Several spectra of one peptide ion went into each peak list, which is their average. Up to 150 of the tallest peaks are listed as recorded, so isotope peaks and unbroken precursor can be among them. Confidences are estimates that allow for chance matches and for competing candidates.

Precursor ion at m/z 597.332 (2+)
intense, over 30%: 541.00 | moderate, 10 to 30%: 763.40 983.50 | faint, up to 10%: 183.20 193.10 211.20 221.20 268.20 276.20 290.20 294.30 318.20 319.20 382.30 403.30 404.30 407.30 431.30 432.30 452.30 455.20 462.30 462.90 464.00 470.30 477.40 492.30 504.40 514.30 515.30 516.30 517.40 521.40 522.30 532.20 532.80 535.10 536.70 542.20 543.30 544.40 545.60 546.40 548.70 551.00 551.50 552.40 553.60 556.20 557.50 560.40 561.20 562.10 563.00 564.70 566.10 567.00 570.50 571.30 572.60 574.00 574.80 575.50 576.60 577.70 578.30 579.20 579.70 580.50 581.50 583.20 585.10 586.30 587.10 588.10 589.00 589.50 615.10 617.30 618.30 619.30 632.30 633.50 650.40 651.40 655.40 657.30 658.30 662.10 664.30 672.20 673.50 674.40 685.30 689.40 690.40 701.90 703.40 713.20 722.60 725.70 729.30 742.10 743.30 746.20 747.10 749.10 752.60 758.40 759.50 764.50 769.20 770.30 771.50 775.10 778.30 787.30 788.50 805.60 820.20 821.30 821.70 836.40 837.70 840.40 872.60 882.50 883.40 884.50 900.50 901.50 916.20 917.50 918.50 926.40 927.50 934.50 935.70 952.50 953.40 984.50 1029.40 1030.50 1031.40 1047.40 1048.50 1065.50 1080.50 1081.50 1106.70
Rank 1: LPGYLENLFK
Probability correct: 99%
Mods: none
Calculated mass: 1192.6492 Da
Matched intensity: 57%
Bond coverage: 8 of 9
Protein's organism: Schizosaccharomyces pombe
Annotated peaks: y2 294.30; a4 403.30; b4 431.30; b4 isotope 432.30; y4 521.40; y4 isotope 522.30; y9++ 541.00; y5 650.40; y5 isotope 651.40; y6 763.40; y6 isotope 764.50; b7 787.30; y7 926.40; y7 isotope 927.50; y8 983.50; y8 isotope 984.50; y9 1080.50; y9 isotope 1081.50

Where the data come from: The sample is from Schizosaccharomyces pombe. Fragmentation | CID. Fragments were measured at unit resolution, so match them within 0.5 m/z.